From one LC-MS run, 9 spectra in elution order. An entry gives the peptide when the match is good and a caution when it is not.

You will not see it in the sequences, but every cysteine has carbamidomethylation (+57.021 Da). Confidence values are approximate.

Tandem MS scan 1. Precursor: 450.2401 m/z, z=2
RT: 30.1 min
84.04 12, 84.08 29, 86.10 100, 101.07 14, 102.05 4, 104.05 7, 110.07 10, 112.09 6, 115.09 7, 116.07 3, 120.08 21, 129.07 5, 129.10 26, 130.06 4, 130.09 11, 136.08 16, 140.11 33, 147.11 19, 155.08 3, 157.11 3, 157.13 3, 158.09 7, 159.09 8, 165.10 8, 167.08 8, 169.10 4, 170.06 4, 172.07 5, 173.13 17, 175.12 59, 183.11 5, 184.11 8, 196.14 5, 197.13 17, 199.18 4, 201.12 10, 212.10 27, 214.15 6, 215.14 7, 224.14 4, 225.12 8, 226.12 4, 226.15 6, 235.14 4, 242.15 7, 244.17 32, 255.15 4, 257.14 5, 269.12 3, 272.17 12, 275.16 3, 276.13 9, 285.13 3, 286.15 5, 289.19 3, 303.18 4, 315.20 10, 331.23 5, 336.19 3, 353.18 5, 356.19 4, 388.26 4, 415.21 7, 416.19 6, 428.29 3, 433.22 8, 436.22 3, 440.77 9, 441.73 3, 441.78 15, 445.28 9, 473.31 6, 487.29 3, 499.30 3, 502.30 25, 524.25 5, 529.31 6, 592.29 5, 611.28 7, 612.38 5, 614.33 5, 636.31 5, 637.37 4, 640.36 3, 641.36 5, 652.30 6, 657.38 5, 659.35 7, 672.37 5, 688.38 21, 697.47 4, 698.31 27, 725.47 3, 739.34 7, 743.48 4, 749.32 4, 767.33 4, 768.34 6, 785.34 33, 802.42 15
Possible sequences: {"PNWGGGK[+56.0262]K": "90%"}
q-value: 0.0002 | Protein's organism: Homo sapiens | Precursor neutral mass: 898.466 Da
Peak identities: immonium K-NH3 84.08; y1-H2O 129.10; y1-NH3 130.09; y1 147.11; immonium W 159.09; a2 184.11; b2 212.10; y2 331.23; y3 388.26; p-NH3++ 441.73; y4 445.28; y5 502.30; y6 688.38; y7 802.42

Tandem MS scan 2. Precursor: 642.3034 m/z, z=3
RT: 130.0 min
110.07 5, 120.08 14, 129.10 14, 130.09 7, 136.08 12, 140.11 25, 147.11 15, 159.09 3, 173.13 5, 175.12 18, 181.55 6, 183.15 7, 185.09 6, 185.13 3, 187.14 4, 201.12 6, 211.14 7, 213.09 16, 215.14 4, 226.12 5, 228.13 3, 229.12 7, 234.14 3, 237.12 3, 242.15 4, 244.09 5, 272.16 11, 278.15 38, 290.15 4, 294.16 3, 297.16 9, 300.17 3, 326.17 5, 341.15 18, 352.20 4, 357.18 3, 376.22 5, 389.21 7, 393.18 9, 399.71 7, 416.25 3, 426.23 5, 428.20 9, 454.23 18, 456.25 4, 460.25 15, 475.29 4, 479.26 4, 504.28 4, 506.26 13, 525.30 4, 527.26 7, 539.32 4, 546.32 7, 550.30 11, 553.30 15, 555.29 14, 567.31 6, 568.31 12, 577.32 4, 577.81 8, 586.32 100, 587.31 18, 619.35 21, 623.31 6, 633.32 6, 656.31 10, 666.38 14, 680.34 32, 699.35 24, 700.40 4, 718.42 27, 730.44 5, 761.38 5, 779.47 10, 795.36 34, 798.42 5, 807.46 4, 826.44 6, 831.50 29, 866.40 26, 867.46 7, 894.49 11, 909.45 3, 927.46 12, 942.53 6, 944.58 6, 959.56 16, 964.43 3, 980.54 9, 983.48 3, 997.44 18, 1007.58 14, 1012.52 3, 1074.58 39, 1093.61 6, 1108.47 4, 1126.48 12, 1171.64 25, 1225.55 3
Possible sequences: {"SK[+56.0262]PGAAMVEMADGYAVDR via the M+1 peak": "90%"}
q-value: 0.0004 | Protein's organism: Homo sapiens | Precursor neutral mass: 1923.888 Da (M+1 peak)
Peak identities: immonium Y 136.08; y1 175.12; int. PGA 226.12; int. ADG 244.09; b2 272.16; y2 290.15; int. PGAA 297.16; y3 389.21; b8++ 399.71; b4 426.23; int. PGAAM 428.20; y4 460.25; b5-H2O 479.26; int. PGAAMV 527.26; b6-H2O 550.30; b6 568.31; y5 623.31; y6 680.34; b7 699.35; y7 795.36; b8 798.42; y8 866.40; b9-H2O 909.45; b9 927.46; y9 997.44; y10-H2O 1108.47; y10 1126.48; y11 1225.55

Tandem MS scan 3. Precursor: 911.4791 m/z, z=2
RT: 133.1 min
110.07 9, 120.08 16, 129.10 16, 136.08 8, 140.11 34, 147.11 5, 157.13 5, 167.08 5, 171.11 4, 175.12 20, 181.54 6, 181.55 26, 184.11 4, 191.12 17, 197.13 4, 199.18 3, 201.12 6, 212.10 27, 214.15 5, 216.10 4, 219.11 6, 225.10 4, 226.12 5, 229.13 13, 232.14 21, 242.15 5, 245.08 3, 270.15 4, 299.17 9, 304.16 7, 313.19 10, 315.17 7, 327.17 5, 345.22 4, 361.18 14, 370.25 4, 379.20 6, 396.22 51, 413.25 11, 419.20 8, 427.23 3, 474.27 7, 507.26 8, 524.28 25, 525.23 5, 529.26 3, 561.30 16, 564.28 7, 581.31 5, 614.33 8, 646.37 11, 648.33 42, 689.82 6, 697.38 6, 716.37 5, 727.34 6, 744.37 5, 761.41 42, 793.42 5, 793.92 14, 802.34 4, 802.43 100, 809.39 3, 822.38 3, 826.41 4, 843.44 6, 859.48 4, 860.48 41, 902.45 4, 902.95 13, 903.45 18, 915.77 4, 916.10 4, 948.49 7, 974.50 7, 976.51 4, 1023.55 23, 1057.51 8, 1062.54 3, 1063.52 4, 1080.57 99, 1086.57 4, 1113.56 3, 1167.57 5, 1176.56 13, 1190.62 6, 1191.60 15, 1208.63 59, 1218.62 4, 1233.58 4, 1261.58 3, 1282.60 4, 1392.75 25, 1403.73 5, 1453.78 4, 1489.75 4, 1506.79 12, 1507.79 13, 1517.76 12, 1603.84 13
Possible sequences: {"AFPNK[+56.0262]QGYVLSSIEGR": "90%"}
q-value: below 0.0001 | Protein's organism: Homo sapiens | Precursor neutral mass: 1820.944 Da
Peak identities: immonium F 120.08; immonium Y 136.08; y1 175.12; int. PN-CO 184.11; a2 191.12; int. LS 201.12; int. PN 212.10; b2 219.11; y2 232.14; int. NK[+56.0262] 299.17; int. K[+56.0262]Q 313.19; y3 361.18; int. PNK[+56.0262] 396.22; int. NK[+56.0262]Q 427.23; y4 474.27; int. PNK[+56.0262]Q 524.28; y5 561.30; int. PNK[+56.0262]QG 581.31; b5 614.33; y6 648.33; y7 761.41; y14-H2O++ 793.42; y14-NH3++ 793.92; y14++ 802.43; y8 860.48; y9 1023.55; y10 1080.57; y11-H2O 1190.62; y11-NH3 1191.60; y11 1208.63; y12 1392.75; y13-NH3 1489.75; y13 1506.79; y13 M+1 1507.79; y14 1603.84

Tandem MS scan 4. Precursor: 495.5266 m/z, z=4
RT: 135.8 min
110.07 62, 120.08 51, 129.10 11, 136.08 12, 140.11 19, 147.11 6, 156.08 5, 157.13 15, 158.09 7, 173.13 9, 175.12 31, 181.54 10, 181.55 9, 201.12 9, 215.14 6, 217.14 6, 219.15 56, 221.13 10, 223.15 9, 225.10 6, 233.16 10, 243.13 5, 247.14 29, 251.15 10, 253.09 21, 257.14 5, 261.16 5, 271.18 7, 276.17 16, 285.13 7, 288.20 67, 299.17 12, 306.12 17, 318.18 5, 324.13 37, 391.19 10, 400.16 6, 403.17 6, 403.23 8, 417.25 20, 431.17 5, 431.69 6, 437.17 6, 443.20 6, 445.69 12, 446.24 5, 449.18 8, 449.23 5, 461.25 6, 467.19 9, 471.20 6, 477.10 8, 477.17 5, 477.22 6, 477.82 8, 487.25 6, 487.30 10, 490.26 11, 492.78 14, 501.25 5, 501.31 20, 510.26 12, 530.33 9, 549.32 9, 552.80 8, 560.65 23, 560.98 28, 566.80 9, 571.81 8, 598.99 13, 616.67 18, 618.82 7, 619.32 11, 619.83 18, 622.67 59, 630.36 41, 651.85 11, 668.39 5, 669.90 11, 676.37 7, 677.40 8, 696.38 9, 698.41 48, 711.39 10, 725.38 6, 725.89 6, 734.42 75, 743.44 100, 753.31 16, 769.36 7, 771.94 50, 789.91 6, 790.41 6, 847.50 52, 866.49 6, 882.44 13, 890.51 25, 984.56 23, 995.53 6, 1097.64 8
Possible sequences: {"LADHFGGK[+56.0262]LHLGFIEIR": "90%"}
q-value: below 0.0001 | Protein's organism: Homo sapiens | Precursor neutral mass: 1978.077 Da
Peak identities: immonium H 110.07; immonium F 120.08; a2 157.13; y1-NH3 158.09; y1 175.12; int. IE-CO 215.14; int. LH-CO 223.15; int. DH-CO 225.10; int. FI-CO 233.16; int. IE 243.13; int. LH 251.15; int. DH 253.09; int. HF-CO 257.14; int. FI 261.16; y2-NH3 271.18; int. HF 285.13; y2 288.20; int. GGK[+56.0262] 299.17; int. LGF 318.18; int. ADH 324.13; int. DHF 400.16; y3 417.25; int. FGGK[+56.0262] 446.24; int. ADHF 471.20; y8++ 492.78; y4 530.33; y14+++ 560.65; y14+++ M+1 560.98; b10++ 566.80; y15+++ 598.99; y16+++ 622.67; b12++ 651.85; y11++ 669.90; y5 677.40; y12++ 698.41; b13++ 725.38; b13++ M+1 725.89; y6 734.42; y13++ 771.94; y7 847.50; b8 882.44; y8 984.56; b9 995.53; y9 1097.64

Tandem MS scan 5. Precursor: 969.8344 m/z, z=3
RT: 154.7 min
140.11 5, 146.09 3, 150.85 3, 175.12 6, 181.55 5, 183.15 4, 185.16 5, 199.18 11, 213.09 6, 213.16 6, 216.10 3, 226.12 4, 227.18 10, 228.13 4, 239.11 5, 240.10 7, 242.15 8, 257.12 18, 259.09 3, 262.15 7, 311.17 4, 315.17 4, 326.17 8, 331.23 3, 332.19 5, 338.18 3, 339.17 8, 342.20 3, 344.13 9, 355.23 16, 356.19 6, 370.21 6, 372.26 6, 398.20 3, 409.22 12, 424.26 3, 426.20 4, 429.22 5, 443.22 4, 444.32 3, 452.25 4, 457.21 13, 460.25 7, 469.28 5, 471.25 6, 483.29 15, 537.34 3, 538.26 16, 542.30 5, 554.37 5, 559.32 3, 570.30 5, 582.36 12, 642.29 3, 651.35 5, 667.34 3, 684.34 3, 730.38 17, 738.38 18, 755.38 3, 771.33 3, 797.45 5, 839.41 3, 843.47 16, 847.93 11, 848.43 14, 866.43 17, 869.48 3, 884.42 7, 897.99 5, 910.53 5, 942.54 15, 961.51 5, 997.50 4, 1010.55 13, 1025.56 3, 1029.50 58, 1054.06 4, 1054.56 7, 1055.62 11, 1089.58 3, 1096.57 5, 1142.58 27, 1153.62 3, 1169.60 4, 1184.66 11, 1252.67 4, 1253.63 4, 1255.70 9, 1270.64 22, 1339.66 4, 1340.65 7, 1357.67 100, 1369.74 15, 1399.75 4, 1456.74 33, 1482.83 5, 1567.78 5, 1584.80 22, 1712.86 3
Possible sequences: {"VLEEVCASPQGPGALFVQSHLEDLK[+56.0262]K": "20%", "VLEEVCASPQGPGALFVQSHLEDLKK[+56.0262]": "20%"}
Precursor neutral mass: 2906.481 Da
Peak identities (best match): a2 185.16; b2 213.16; y2 331.23; b3 342.20; y3 444.32; b4 471.25; y15++ 869.48; y16++ 897.99; y18++ 1010.55; y8 1025.56; y19++ 1054.06; y19++ M+1 1054.56; y20++ 1089.58; y9 1153.62; y21++ 1169.60; y24-NH3++ 1339.66; y11 1399.75

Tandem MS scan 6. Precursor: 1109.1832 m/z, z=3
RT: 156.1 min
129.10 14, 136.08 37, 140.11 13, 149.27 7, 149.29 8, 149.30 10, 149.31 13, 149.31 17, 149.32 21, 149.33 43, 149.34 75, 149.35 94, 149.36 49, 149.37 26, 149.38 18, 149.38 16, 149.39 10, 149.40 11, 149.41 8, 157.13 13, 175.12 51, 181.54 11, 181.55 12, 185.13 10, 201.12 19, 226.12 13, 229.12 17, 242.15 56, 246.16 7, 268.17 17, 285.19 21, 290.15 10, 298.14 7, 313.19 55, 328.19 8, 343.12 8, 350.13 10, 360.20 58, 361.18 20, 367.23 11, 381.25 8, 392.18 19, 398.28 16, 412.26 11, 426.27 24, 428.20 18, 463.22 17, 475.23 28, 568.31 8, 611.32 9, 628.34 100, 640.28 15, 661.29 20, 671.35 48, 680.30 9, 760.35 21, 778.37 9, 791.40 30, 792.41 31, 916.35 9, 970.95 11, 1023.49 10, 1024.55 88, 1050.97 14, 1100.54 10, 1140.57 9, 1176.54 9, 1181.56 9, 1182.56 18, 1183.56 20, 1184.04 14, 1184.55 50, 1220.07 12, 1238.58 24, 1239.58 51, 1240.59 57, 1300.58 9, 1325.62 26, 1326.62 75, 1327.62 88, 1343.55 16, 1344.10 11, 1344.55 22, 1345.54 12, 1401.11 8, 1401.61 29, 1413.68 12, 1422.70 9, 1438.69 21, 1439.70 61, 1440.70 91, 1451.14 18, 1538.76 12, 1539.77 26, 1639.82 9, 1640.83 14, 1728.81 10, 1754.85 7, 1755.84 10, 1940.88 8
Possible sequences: unknown
Precursor neutral mass: 3324.528 Da

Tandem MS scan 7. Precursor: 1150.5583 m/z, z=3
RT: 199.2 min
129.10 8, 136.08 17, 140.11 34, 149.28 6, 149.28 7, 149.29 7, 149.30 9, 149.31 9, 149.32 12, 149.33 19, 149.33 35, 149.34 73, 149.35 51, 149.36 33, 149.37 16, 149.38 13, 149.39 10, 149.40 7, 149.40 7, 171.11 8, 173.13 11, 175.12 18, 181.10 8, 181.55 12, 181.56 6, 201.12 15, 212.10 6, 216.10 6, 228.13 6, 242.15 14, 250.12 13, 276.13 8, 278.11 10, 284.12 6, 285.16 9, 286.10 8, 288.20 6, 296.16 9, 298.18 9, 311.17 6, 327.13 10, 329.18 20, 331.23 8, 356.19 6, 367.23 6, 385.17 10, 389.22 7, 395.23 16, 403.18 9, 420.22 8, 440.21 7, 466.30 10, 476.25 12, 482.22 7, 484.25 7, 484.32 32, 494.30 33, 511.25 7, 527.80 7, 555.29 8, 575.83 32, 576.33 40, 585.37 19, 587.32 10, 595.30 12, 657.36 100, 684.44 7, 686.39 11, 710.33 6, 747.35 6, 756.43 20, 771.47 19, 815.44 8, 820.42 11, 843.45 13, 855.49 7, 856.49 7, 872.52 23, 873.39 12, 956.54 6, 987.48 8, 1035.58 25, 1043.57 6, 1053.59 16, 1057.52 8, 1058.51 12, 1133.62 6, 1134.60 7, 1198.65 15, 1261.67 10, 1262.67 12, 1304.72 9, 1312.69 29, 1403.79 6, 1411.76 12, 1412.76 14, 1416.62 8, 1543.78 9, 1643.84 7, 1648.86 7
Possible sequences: {"GK[+56.0262]NQAFIEMNTEEAANTMVNYYTSVTPVLR via the M+2 peak": "90%"}
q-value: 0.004 | Protein's organism: Homo sapiens | Precursor neutral mass: 3448.653 Da (M+2 peak)
Peak identities: immonium Y 136.08; y1 175.12; b2 242.15; y2 288.20; int. VTP 298.18; b3 356.19; b4 484.25; y4 484.32; b5 555.29; y5 585.37; y6 684.44; b12++ 710.33; y7 771.47; b7 815.44; y8-NH3 855.49; y8-NH3 M+1 856.49; y8 872.52; y9 1035.58; b9-H2O 1057.52; b9-H2O M+1 1058.51; y10 1198.65; y11 1312.69; y12 1411.76; y12 M+1 1412.76; y14 1643.84

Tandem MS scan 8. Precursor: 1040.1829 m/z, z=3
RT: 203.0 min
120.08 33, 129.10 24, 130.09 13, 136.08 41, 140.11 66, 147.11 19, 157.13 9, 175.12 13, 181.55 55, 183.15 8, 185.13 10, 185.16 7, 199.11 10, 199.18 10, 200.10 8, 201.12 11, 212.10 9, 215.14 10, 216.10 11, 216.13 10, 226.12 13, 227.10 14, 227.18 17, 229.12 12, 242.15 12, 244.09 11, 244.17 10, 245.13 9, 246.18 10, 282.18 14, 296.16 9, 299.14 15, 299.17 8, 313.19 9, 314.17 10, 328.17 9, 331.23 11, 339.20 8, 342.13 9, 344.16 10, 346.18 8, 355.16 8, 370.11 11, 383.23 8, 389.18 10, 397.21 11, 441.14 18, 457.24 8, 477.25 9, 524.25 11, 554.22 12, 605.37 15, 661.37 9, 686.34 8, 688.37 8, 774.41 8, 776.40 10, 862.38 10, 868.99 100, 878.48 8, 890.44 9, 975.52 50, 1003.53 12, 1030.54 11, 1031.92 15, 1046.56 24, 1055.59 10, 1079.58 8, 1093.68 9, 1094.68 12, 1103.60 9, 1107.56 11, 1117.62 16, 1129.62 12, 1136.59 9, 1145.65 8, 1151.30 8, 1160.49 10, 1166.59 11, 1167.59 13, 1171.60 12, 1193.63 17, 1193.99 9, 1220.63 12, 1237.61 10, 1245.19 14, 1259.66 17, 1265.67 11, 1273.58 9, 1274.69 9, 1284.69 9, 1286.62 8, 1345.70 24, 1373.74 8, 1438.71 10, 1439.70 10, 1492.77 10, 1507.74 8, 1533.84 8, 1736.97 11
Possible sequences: {"LLLATMESMN[+0.9840]GGK[+56.0262]LYSNAYLNDLAGCIK via the M+1 peak": "35%"}
Precursor neutral mass: 3117.527 Da (M+1 peak)
Peak identities: y1-H2O 129.10; y1-NH3 130.09; immonium Y 136.08; y1 147.11; a2 199.18; b2 227.18; y4 477.25; y6 661.37; y7 776.40; y8 890.44; y9 1003.53; y10 1166.59; y10 M+1 1167.59; y11 1237.61; y13 1438.71

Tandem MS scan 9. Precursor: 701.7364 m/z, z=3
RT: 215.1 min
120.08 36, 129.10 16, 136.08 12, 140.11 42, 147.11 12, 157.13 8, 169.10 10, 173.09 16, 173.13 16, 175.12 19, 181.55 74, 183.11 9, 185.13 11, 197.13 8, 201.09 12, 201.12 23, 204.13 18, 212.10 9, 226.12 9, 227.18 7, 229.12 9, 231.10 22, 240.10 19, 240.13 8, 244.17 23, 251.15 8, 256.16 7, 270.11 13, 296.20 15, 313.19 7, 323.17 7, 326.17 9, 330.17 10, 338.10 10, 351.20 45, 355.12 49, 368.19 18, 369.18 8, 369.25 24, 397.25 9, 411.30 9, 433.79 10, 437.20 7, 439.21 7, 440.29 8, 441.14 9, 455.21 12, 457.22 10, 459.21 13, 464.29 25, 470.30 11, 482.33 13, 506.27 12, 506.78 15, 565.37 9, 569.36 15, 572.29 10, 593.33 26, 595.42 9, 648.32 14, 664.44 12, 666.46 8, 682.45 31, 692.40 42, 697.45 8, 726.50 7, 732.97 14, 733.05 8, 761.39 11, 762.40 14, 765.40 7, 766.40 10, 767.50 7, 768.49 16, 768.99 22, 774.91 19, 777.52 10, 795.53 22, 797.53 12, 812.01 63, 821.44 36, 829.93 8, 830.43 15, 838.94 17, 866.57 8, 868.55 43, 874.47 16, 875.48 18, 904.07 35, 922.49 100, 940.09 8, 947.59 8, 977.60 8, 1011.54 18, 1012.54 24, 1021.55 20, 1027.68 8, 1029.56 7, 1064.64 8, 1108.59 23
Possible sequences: {"VTLAK[+56.0262]LLAESVTEVEIFGK": "90%"}
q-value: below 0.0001 | Protein's organism: Homo sapiens | Precursor neutral mass: 2102.187 Da
Peak identities: immonium F 120.08; y1-H2O 129.10; y1 147.11; a2 173.13; b2-H2O 183.11; b2 201.12; y2 204.13; b3-H2O 296.20; int. VTE 330.17; y3 351.20; int. LAK[+56.0262] 369.25; int. K[+56.0262]LL 411.30; b8++ 433.79; int. TEVE 459.21; y4 464.29; int. TLAK[+56.0262] 470.30; int. LAK[+56.0262]L 482.33; b5 569.36; y5 593.33; b6-H2O 664.44; b6 682.45; y6 692.40; b7-H2O 777.52; b7 795.53; y7 821.44; b8 866.57; y8 922.49; b9-H2O 977.60; y9 1021.55; b10-H2O 1064.64; y10 1108.59

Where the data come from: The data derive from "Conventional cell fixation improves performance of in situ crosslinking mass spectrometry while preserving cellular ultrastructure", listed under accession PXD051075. Species listed for the study: Escherichia coli and Homo sapiens. Live, formaldehyde-fixed or fixed+permeabilized A549 cells labeled with 1 mM NHS ester for 30 min, Tris-quenched, formaldehyde reversed by boiling, SP3 cleanup, trypsin digest, C18 ZipTip; nanoLC C18 50 cm, Orbitrap Eclipse DDA stepped HCD. Sample conditions: strain: A549; material: cells; treatment: 4% formaldehyde fixation; dose: 1 mM labeling reagent; time: 30 min labeling; medium: Ham's F-12K with 10% FBS. Proteins were cut into peptides with trypsin. The peptide ions were fragmented by HCD; the mass spectrometer was Orbitrap Eclipse.